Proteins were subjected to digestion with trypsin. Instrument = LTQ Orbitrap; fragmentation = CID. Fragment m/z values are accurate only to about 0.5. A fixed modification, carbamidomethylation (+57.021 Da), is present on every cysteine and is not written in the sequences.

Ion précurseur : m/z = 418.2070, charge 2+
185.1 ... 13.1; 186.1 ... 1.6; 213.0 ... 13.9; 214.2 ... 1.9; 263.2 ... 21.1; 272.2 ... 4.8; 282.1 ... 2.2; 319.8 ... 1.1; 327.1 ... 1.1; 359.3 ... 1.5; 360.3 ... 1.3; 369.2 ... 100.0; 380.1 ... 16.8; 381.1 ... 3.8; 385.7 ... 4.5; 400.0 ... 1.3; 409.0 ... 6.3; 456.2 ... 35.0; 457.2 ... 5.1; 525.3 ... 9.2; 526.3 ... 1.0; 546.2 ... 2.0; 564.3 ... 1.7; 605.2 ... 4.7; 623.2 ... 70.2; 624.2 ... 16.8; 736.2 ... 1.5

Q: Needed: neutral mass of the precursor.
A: The value is 834.399 Da, the product of (m/z − 1.00728) and 2.

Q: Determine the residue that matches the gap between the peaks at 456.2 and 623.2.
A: Gap of 167.0 observed, consistent with residue mass 167.0 for serine (S) with phosphorylation.

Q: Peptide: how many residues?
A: The peptide is 7 residues long.

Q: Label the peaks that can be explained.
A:
ion	m/z
y2	272.2
y4	456.2
y5	623.2
b2	213.0
b3	380.1
y5-H3PO4	525.3
y5-H2O	605.2
y5-H3PO4++	263.2
b3-H3PO4	282.1
a2	185.1
prec-H3PO4++	369.2
prec-H2O++	409.0
b3 iso1	381.1
y4 iso1	457.2
y5-H3PO4 iso1	526.3
y5 iso1	624.2

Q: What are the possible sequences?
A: VIS[Phospho]PSPR
Chance of being right: 99%

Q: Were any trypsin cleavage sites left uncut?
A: No missed cleavages.

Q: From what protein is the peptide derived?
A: Isoform 2 of Leucine-rich repeat-containing protein 49 (Lrrc49, Q91YK0-2), residues 69 to 75 (other genes whose proteins hold it: 2).

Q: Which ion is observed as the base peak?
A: The identity of the m/z 369.2 peak is prec-H3PO4++: the whole peptide after loss of phosphoric acid.